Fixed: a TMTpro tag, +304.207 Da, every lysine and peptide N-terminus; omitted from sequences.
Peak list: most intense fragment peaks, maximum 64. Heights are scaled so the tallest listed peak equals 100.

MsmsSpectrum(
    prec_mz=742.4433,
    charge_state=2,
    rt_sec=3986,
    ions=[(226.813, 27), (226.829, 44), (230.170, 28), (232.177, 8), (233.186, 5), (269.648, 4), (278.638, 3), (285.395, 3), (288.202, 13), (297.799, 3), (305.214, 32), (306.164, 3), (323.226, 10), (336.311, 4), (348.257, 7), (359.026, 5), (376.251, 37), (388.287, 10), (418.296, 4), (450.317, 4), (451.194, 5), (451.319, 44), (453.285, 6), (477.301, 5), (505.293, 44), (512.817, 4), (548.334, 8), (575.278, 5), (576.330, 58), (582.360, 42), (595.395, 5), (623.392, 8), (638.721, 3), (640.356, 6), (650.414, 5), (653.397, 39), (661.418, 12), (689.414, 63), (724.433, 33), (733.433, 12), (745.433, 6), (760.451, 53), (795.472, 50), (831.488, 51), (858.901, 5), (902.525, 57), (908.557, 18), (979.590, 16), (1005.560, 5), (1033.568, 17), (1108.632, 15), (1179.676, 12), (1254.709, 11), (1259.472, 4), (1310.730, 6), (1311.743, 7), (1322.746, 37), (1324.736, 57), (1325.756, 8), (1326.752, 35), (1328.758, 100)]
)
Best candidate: AEAIAAAMK
Confidence: near certain, 99%
Modified residues: only the fixed ones | Calculated monoisotopic mass: 1482.8725 Da | Explained intensity: 58% | Residues the ladder does not order: none
Fragment assignments: {"y1": 451.32, "y2": 582.36, "y3": 653.40, "y4": 724.43, "y5": 795.47, "y6": 908.56, "y7": 979.59, "y8": 1108.63, "b1": 376.25, "b2": 505.29, "b3": 576.33, "b4": 689.41, "b5": 760.45, "b6": 831.49, "b7": 902.53, "b8": 1033.57, "a1": 348.26, "a2": 477.30, "a3": 548.33, "a4": 661.42, "precursor-H2O++": 733.43, "cleaved tag": 305.21}

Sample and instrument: Proteins were cut into peptides with trypsin. Measured on Orbitrap Fusion Lumos.